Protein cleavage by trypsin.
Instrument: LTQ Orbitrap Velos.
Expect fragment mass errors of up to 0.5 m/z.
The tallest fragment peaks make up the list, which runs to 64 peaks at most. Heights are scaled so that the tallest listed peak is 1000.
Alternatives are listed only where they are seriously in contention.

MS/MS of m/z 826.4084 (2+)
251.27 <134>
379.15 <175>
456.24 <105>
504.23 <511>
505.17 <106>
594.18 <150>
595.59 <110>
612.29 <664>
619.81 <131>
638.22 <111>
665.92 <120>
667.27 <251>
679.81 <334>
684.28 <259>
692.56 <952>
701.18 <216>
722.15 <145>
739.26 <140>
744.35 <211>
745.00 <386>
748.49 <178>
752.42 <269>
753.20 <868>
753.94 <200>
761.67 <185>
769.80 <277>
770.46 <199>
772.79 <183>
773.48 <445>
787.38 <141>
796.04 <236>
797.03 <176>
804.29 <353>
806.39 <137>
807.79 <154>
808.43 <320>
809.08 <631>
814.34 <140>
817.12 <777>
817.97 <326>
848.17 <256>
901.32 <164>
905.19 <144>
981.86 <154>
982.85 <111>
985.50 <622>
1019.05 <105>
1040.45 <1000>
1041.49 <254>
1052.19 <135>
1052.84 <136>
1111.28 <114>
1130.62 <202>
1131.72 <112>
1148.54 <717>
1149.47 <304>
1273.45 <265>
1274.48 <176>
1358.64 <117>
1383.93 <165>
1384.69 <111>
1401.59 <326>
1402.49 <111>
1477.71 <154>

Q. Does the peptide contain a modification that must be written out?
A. Yes, report carbamidomethylation on C4.

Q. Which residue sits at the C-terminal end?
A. K, lysine.

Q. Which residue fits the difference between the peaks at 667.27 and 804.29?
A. A gap of 137.02 fits histidine (H), residue mass 137.06.

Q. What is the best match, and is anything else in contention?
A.
#1 IHQC[Carbamidomethyl]QHTNEPLFK (99%)

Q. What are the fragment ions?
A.
504.23,y4
985.50,y8
1273.45,y10
1401.59,y11
701.18,y11++
769.80,y12++
379.15,b3
667.27,b5
804.29,b6
1148.54,b9
1358.64,b11
679.81,b11++
753.20,b12++
817.12,precursor-H2O++
505.17,y4 iso1
1149.47,b9 iso1
1274.48,y10 iso1
1402.49,y11 iso1